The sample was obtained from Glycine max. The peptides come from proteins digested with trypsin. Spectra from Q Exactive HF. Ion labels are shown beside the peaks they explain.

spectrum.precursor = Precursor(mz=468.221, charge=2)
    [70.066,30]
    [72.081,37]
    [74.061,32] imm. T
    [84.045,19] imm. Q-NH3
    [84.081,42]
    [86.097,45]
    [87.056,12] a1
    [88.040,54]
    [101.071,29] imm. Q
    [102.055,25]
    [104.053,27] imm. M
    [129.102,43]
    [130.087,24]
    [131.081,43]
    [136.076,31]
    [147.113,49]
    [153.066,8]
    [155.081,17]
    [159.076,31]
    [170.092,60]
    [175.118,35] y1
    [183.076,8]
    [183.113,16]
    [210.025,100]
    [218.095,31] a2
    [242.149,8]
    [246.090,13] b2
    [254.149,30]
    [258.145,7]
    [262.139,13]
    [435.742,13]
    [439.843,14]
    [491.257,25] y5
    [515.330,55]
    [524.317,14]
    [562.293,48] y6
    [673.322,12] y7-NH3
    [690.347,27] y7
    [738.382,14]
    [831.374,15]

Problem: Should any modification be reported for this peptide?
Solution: No.

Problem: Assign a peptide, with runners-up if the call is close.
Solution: NMQASTGAR
Probability: 99%

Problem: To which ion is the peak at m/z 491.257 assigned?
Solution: The identity of the m/z 491.257 peak is y5: the last 5 residues (STGAR), charge 1+.

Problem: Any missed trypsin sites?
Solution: No missed cleavages.

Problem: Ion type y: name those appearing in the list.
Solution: y1, y5, y6 and y7.